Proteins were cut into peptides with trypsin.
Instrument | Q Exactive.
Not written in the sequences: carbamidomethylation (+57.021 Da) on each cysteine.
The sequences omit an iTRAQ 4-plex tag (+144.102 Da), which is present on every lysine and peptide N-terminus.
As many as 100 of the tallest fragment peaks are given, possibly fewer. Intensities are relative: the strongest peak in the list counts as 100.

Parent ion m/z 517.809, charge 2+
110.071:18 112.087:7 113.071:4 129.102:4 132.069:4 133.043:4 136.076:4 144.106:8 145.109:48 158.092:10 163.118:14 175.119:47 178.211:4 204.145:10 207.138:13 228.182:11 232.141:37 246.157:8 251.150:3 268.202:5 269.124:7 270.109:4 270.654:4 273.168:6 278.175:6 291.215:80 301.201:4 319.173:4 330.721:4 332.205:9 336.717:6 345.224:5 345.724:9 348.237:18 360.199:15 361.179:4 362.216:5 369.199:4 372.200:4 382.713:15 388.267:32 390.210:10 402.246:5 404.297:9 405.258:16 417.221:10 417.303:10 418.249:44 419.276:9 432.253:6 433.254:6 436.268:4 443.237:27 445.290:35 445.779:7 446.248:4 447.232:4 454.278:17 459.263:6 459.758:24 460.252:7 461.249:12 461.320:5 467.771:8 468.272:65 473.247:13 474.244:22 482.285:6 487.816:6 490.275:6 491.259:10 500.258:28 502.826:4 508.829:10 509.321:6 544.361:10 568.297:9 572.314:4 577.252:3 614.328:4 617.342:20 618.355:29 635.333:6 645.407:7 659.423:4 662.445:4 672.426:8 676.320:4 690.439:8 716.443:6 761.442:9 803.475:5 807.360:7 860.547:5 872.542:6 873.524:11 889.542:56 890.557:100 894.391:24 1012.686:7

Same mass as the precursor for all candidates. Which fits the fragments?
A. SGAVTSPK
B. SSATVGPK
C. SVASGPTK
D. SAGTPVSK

SSATVGPK (B). Matches (b and y ions) = 7 for A, 12 for B, 4 for C and 6 for D.

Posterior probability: 0.99
Matched peaks:
ion	m/z
y1	291.215
cleaved tag	145.109
b1	232.141
y3	445.290
y2	388.267
b4-18	473.247
b3	390.210
b4	491.259
y4	544.361
a1	204.145
y5	645.407
y6	716.443
y7^2	402.246
a3	362.216
y7	803.475
b3-18	372.200
b5-18	572.314
b2	319.173